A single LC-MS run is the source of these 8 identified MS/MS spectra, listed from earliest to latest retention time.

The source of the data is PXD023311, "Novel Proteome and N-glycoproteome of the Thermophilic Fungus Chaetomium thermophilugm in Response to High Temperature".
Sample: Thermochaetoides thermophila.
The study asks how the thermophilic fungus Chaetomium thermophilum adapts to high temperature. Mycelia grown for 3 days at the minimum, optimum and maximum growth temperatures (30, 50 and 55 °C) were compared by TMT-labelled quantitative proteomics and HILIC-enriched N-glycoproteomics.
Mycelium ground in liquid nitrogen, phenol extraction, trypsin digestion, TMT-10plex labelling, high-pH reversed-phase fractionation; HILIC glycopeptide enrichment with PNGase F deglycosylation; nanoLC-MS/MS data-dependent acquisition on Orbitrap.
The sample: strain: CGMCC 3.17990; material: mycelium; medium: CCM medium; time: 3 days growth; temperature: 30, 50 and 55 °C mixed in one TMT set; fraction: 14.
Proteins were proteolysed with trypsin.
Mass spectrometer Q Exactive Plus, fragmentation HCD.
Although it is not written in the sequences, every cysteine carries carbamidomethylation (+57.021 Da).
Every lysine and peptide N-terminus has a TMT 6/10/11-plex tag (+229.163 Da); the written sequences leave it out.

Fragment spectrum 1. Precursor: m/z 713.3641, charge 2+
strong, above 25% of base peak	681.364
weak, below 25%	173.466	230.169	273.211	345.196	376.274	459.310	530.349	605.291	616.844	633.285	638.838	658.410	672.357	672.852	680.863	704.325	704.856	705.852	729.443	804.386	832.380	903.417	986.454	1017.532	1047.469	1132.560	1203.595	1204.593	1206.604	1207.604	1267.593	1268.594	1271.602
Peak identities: y1 (376.27), b1 (345.20), b3 (633.29), b4 (704.33), b5 (832.38), b6 (903.42), y2-CH4SO (459.31), y3-CH4SO (530.35), y4-CH4SO (658.41), y5-CH4SO (729.44), y7-CH4SO (1017.53), b7-CH4SO (986.45), a3 (605.29), a5 (804.39), p-CH4SO 2+ (681.36), p-NH3 2+ (704.86), cleaved tag (230.17)
Sequences that fit: {"DCQAQAM[+15.9949]K": "high, 90%"}
PTMs: oxidation on M7
Error: -1.5 ppm
Cleavages seen: 6 of 7
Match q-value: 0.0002

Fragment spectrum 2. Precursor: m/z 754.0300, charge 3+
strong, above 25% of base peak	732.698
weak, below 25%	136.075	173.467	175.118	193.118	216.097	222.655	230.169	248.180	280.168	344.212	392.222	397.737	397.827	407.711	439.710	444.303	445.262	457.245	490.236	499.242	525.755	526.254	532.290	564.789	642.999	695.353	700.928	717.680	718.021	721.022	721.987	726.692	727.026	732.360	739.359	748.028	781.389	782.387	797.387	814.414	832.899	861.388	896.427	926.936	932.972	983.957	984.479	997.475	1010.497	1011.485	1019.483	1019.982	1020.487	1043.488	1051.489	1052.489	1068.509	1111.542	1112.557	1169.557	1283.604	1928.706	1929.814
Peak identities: y1 (175.12), y3 (444.30), y3 2+ (222.66), y4 2+ (280.17), y7 2+ (439.71), b1 (344.21), b2 (445.26), b3 (532.29), b4 (695.35), b5 (782.39), b6 (896.43), b7 (997.48), b8 (1068.51), b9 (1169.56), b10 (1283.60), b17 2+ (1043.49), y7-CH4SO (814.41), y7-NH3 (861.39), y7-CH4SO 2+ (407.71), b8-NH3 (1051.49), p-CH4SO 3+ (732.70), p-H2O 3+ (748.03), imm Y (136.08), cleaved tag (230.17)
Sequences that fit: {"NTSYSNTATNVGM[+15.9949]DDLRR": "very high, 99%"}
PTMs: oxidation on M13
Error: -3.1 ppm
Cleavages seen: 14 of 17
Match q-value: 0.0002

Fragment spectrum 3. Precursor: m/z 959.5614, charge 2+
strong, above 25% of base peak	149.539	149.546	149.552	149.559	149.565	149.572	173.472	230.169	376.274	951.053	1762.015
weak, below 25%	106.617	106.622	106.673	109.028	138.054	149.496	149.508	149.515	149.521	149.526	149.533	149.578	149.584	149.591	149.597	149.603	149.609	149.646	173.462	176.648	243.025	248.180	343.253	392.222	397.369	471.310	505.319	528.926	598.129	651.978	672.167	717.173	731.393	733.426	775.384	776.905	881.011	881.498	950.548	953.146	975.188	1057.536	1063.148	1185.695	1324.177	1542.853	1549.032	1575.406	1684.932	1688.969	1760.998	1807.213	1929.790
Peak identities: y1 (376.27), y2 (505.32), y4 (733.43), b1 (343.25), b2 (471.31), b7 (1185.70), b10 (1542.85), p-H2O 2+ (950.55), p-NH3 2+ (951.05), cleaved tag (230.17)
Sequences that fit: {"LQGANKDEVEK": "high, 90%"}
PTMs: only the fixed ones
Error: -3.0 ppm
Cleavages seen: 5 of 10
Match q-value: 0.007

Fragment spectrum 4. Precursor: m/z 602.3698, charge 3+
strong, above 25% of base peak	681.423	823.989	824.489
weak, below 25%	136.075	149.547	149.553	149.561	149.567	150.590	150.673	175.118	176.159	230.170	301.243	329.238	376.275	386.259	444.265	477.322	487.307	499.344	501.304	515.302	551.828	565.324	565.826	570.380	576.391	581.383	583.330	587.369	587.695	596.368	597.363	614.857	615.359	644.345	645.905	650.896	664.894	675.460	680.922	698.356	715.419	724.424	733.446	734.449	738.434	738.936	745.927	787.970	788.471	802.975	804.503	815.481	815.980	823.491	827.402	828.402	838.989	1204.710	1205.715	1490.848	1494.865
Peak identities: y1 (376.28), y2 (477.32), y3 (576.39), y4 (675.46), y5 (804.50), y6 2+ (581.38), y7 2+ (645.91), y8 2+ (681.42), y9 2+ (738.94), b1 (329.24), b2 (444.27), b3 (515.30), b4 (644.35), b5 2+ (501.30), b6 2+ (565.83), b7 2+ (615.36), b8 2+ (664.89), b9 2+ (715.42), a1 (301.24), a3 (487.31), p-H2O 3+ (596.37), cleaved tag (230.17)
Sequences that fit: {"VDAEKEVVTK": "very high, 99%"}
PTMs: only the fixed ones
Error: -2.1 ppm
Cleavages seen: 9 of 9
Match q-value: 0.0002
Probable co-eluting peptide: GVLAYNQEDGTLHR (3+, m/z 601.32): y1 (175.12), b2 (386.26), b3 (499.34), b4 (570.38), y5 (583.33), y6 (698.36), b5 (733.45), y7 (827.40)

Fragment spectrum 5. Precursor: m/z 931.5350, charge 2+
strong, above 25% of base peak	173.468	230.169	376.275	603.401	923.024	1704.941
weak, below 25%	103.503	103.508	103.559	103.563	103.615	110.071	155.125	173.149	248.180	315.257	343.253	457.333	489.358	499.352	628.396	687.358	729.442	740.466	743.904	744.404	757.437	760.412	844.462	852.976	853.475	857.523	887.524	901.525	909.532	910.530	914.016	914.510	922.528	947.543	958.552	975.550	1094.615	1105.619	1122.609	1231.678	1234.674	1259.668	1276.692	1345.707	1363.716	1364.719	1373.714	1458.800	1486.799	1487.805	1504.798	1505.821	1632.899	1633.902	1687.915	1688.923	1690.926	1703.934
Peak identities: y1 (376.28), y2 (489.36), y3 (603.40), y4 (740.47), y5 (887.52), y8 (1234.67), y9 (1363.72), y10 2+ (760.41), b1 (343.25), b2 (499.35), b3 (628.40), b4 (757.44), b6 (975.55), b7 (1122.61), b8 (1259.67), b9 (1373.71), b9 2+ (687.36), b10 (1486.80), b10 2+ (743.90), y9-H2O (1345.71), a1 (315.26), a4 (729.44), a6 (947.54), a7 (1094.62), a8 (1231.68), a10 (1458.80), p-H2O 2+ (922.53), p-NH3 2+ (923.02), imm H (110.07), cleaved tag (230.17), b10 2+ isotope (744.40), y9 isotope (1364.72), b10 isotope (1487.81)
Sequences that fit: {"IREEFAFHNLK": "very high, 99%"}
PTMs: only the fixed ones
Error: -3.3 ppm
Cleavages seen: 9 of 10
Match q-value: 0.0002

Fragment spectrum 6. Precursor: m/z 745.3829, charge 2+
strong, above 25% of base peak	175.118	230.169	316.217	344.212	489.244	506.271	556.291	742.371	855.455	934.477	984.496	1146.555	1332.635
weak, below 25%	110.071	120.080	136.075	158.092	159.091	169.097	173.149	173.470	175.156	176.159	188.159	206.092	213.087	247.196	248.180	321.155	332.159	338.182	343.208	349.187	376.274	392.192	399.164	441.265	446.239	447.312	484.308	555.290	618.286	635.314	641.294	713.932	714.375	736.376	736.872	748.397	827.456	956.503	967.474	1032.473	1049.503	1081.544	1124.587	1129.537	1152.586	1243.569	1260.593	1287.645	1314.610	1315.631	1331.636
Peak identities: y1 (175.12), y2 (338.18), y4 (506.27), y5 (635.31), y6 (748.40), y7 (934.48), y8 (1049.50), y9 (1146.56), b1 (344.21), b2 (441.27), b3 (556.29), b4 (742.37), b5 (855.46), b6 (984.50), b7 (1081.54), b8 (1152.59), y1-NH3 (158.09), y2-NH3 (321.16), y3-NH3 (392.19), y4-NH3 (489.24), y5-NH3 (618.29), y8-NH3 (1032.47), y9-NH3 (1129.54), b6-NH3 (967.47), a1 (316.22), a4 (714.38), a5 (827.46), a6 (956.50), a8 (1124.59), p-H2O 2+ (736.38), p-NH3 2+ (736.87), PA internal (169.10), PD internal (213.09), PAY internal (332.16), PDW internal (399.16), PDWIE internal (641.29), imm Y (136.08), imm W (159.09), cleaved tag (230.17)
Sequences that fit: {"NPDWIEPAYR": "very high, 99%"}
PTMs: only the fixed ones
Error: -3.5 ppm
Cleavages seen: 9 of 9
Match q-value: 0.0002

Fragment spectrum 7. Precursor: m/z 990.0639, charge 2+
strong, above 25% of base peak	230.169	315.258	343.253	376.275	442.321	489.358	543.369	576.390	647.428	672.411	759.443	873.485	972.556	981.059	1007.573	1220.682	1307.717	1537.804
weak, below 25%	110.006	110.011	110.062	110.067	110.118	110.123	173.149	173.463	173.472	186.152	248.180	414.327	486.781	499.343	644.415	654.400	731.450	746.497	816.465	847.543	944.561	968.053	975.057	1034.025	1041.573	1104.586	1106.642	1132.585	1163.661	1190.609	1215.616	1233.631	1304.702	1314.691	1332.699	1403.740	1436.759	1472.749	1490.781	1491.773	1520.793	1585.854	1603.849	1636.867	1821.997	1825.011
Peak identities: y1 (376.28), y2 (489.36), y3 (576.39), y4 (647.43), y5 (746.50), y6 (847.54), y7 (1007.57), y8 (1106.64), y9 (1163.66), y10 (1220.68), y11 (1307.72), y12 (1436.76), y13 (1537.80), y14 (1636.87), b1 (343.25), b2 (442.32), b3 (543.37), b4 (672.41), b5 (759.44), b6 (816.47), b7 (873.49), b8 (972.56), b9 (1132.59), b10 (1233.63), b11 (1332.70), b12 (1403.74), b13 (1490.78), b14 (1603.85), b4-H2O (654.40), b10-H2O (1215.62), b11-H2O (1314.69), b13-H2O (1472.75), b14-H2O (1585.85), a1 (315.26), a2 (414.33), a4 (644.42), a5 (731.45), a8 (944.56), a9 (1104.59), a11 (1304.70), p-H2O 2+ (981.06), cleaved tag (230.17), b13 isotope (1491.77)
Sequences that fit: {"LVTESGGVCTVASLK": "very high, 99%"}
PTMs: only the fixed ones
Error: -2.1 ppm
Cleavages seen: 14 of 14
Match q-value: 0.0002

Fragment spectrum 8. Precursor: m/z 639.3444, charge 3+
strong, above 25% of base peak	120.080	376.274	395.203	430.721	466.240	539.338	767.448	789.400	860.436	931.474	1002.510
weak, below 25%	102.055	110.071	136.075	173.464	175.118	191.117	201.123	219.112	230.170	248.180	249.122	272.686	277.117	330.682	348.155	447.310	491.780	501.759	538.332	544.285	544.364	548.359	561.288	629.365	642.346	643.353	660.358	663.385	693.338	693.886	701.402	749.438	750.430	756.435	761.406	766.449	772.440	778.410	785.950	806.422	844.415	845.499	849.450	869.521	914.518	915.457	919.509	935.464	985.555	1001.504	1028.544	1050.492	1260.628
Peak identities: y1 (376.27), y2 (539.34), y4 (767.45), y5 (914.52), y6 (985.56), b3 (561.29), b4 (660.36), b5 (789.40), b6 (860.44), b7 (931.47), b8 (1002.51), y4-H2O (749.44), b4-H2O (642.35), a5 (761.41), AF-CO internal (191.12), AF internal (219.11), FE-CO internal (249.12), FE internal (277.12), AFE internal (348.16), imm E (102.06), imm F (120.08), imm Y (136.08), cleaved tag (230.17)
Sequences that fit: {"AMEVEAAAFEVYK": "very high, 99%"}
PTMs: only the fixed ones
Error: -2.8 ppm
Cleavages seen: 9 of 12
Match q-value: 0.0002